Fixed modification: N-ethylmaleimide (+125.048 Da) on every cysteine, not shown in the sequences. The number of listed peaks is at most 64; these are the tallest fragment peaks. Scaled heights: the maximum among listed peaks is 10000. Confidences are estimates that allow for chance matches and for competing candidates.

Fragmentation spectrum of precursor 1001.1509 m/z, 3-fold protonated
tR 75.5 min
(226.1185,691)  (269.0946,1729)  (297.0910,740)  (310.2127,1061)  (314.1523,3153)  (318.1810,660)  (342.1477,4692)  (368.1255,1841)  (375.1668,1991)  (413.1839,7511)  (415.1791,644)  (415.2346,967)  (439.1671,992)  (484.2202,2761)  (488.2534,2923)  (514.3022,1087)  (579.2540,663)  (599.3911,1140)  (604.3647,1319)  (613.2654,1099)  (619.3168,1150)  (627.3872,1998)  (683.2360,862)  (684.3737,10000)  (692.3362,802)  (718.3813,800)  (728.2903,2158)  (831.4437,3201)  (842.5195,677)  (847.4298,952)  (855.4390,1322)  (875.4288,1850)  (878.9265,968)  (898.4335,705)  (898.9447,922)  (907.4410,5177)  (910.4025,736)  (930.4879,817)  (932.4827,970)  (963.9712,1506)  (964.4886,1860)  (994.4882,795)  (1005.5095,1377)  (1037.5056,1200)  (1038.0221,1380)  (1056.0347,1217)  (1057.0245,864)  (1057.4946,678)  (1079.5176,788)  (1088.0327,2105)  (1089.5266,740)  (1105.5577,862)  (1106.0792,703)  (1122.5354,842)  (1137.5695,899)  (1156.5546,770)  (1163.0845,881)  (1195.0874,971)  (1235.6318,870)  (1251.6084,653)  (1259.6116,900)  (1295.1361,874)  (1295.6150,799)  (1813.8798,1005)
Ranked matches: {"CLAAEDVTFIGPDTHAIQAM[+15.9949]GDKIESK": 0.99}
Mods: oxidation on M20
Formula: C129H205N33O45S2
Theoretical neutral mass: 3000.4209 Da
Precursor error: +3.3 ppm
Share of listed intensity explained: 50%
Protein's organism: Rattus norvegicus
Precursor neutral mass: 3000.431 Da
Order not fixed by the main ion series: C1-L2, P12-A16, A19-D22, K23-K27
Annotated peaks:
(226.1185,691) [unknown]  (269.0946,1729) [unknown]  (297.0910,740) [unknown]  (310.2127,1061) [unknown]  (314.1523,3153) [a2]  (318.1810,660) [int FIG]  (342.1477,4692) [b2]  (368.1255,1841) [unknown]  (375.1668,1991) [unknown]  (413.1839,7511) [b3]  (415.1791,644) [int AEDV]  (415.2346,967) [int FIGP]  (439.1671,992) [unknown]  (484.2202,2761) [b4]  (488.2534,2923) [unknown]  (514.3022,1087) [unknown]  (579.2540,663) [unknown]  (599.3911,1140) [unknown]  (604.3647,1319) [y5]  (613.2654,1099) [b5]  (619.3168,1150) [unknown]  (627.3872,1998) [unknown]  (683.2360,862) [unknown]  (684.3737,10000) [unknown]  (692.3362,802) [unknown]  (718.3813,800) [unknown]  (728.2903,2158) [b6]  (831.4437,3201) [unknown]  (842.5195,677) [unknown]  (847.4298,952) [unknown]  (855.4390,1322) [unknown]  (875.4288,1850) [unknown]  (878.9265,968) [y16 2+]  (898.4335,705) [y17-H2O 2+]  (898.9447,922) [unknown]  (907.4410,5177) [y17 2+]  (910.4025,736) [b8-H2O]  (930.4879,817) [y9-CH4SO]  (932.4827,970) [unknown]  (963.9712,1506) [y18 2+]  (964.4886,1860) [unknown]  (994.4882,795) [y9]  (1005.5095,1377) [y19-CH4SO 2+]  (1037.5056,1200) [y19 2+]  (1038.0221,1380) [unknown]  (1056.0347,1217) [y20-CH4SO 2+]  (1057.0245,864) [unknown]  (1057.4946,678) [unknown]  (1079.5176,788) [y20-NH3 2+]  (1088.0327,2105) [y20 2+]  (1089.5266,740) [unknown]  (1105.5577,862) [unknown]  (1106.0792,703) [unknown]  (1122.5354,842) [y10]  (1137.5695,899) [y21 2+]  (1156.5546,770) [unknown]  (1163.0845,881) [y22-CH4SO 2+]  (1195.0874,971) [y22 2+]  (1235.6318,870) [y11]  (1251.6084,653) [unknown]  (1259.6116,900) [y23 2+]  (1295.1361,874) [y24 2+]  (1295.6150,799) [unknown]  (1813.8798,1005) [y17]

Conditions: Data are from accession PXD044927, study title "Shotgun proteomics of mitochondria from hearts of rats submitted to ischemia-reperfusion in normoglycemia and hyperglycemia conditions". The analysed material came from Rattus norvegicus. Sample details: material: cardiac mitochondria; treatment: ex vivo ischemia-reperfusion; medium: hyperglycemic Krebs-Henseleit buffer. The peptides come from proteins digested with trypsin. Recorded on Q Exactive HF.